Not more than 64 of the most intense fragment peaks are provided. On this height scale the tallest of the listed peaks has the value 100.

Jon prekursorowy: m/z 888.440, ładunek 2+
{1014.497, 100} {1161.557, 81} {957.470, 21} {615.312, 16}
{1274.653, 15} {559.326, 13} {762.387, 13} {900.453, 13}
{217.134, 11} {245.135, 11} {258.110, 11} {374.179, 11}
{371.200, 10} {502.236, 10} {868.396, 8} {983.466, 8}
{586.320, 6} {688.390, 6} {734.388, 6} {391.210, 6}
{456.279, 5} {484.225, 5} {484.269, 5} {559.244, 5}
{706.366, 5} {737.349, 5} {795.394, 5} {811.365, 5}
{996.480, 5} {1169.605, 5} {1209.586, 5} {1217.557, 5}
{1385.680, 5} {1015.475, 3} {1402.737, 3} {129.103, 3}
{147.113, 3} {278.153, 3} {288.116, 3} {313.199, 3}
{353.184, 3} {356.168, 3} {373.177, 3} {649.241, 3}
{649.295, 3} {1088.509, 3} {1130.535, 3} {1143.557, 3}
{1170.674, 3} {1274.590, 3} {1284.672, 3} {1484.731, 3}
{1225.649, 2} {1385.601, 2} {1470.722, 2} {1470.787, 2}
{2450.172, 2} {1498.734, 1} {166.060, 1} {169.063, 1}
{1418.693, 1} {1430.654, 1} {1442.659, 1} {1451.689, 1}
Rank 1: MLEQLFGGPDEPALMK
Assignment confidence: very strong, 99%
Modifications: none
Calculated monoisotopic mass: 1774.8634 Da
Matched intensity: 71%
Backbone bonds with an ion: 11 of 15
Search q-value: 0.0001
Fragment annotation:
mz,ion
1014.497,y10
1161.557,y11
957.470,y9
615.312,b5
1274.653,y12
559.326,y5
762.387,b6
900.453,y8
217.134,a2
245.135,b2
258.110,internal EQ
374.179,b3
502.236,b4
484.225,b4-H2O
996.480,y10-H2O
1217.557,b11
1385.680,y13-NH3
129.103,y1-H2O
147.113,y1
278.153,y2
356.168,b3-H2O
1088.509,b10
1143.557,y11-H2O
1498.734,b14

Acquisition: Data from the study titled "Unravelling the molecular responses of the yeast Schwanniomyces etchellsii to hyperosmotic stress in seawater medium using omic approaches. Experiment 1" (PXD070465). The sample: organism: Schwanniomyces etchellsii; strain: CECT 11406; material: yeast cells. enzyme=trypsin. Acquired on TripleTOF 6600+.